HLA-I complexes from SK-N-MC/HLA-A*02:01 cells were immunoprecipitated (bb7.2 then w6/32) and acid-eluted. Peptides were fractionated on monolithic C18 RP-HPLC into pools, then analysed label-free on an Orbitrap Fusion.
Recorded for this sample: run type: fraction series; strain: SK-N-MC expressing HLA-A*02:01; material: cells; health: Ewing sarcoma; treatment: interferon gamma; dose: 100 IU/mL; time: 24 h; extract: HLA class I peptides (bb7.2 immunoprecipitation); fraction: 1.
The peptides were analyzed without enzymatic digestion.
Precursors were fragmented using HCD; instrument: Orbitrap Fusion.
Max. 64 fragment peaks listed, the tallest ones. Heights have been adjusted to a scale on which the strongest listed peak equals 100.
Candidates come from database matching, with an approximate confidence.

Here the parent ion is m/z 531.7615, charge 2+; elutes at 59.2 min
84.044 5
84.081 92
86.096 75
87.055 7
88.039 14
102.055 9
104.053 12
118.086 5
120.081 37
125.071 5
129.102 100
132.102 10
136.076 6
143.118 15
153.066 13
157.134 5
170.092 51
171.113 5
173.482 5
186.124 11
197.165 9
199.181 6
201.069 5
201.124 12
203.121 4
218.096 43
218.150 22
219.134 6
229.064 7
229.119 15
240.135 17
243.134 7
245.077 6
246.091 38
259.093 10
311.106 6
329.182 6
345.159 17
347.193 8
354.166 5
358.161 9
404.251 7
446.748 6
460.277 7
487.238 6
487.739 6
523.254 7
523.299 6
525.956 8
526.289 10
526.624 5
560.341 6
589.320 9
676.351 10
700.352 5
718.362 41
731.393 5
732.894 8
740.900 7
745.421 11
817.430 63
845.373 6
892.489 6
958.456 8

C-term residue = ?
A (alanine).

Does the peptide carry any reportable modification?
No modifications to list.

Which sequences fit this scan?
NMVEELEKA (almost certain, 99%)

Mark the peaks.
y2 at 218.150 | y3 at 347.193 | y4 at 460.277 | y5 at 589.320 | y6 at 718.362 | y7 at 817.430 | b2 at 246.091 | b3 at 345.159 | b7 at 845.373 | b8^2+ at 487.238 | y2-NH3 at 201.124 | y3-H2O at 329.182 | y6-H2O at 700.352 | b2-NH3 at 229.064 | a1 at 87.055 | a2 at 218.096 | int VEE at 358.161 | E-H2O immonium at 84.044 | K-NH3 immonium at 84.081 | L/I immonium at 86.096 | E immonium at 102.055 | M immonium at 104.053 | b8^2+ M+1 at 487.739

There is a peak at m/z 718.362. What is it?
The ion y6 gives the peak at m/z 718.362; it corresponds to the last 6 residues (EELEKA), charge 1+.

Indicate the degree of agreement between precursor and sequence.
We calculate m/z 531.7604, so the error is +2.0 ppm.

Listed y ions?
y2, y3, y4, y5, y6 and y7.